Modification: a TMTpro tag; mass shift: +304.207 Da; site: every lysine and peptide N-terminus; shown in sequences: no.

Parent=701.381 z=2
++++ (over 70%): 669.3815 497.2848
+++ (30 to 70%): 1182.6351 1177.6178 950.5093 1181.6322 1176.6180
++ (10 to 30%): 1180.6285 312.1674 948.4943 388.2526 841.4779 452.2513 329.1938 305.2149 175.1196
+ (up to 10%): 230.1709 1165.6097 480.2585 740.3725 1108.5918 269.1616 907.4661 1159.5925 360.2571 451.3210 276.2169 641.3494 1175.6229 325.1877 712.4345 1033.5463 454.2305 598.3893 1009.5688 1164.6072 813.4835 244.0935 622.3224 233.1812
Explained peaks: 669.3815 -> prec-CH4SO++ | 497.2848 -> y5 | 950.5093 -> y9 | 312.1674 -> y3-NH3 | 841.4779 -> b5-CH4SO | 452.2513 -> b1 | 329.1938 -> y3 | 305.2149 -> cleaved tag | 175.1196 -> y1 | 480.2585 -> y5-NH3 | 740.3725 -> y7 | 325.1877 -> int PIN | 712.4345 -> b4-CH4SO | 454.2305 -> int PINE | 598.3893 -> b3-CH4SO | 1009.5688 -> b7-CH4SO | 622.3224 -> int PINEPA
Proposed peptides:
1. M[Oxidation]PINEPAPGR [confident]
Chemical formula: C54[13C]7H101N15[15N]2O18S | Calculated mass: 1400.7407 Da | Share of listed intensity explained: 51% | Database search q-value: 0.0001 | Protein match: 4-hydroxyphenylpyruvate dioxygenase (Hpd, P49429) | Location: 238-247 | Neutral mass: 1400.747 Da | Stretches of unproven order: P2-I3, N4-E5, P6-A7, P8-G9

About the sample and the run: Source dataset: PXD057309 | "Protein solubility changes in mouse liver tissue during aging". The sample was sourced from Mus musculus. Sample conditions: run type: fraction series; material: liver; fraction: 31. Cleaved with trypsin. MS/MS on Orbitrap Exploris 480, fragmentation by HCD.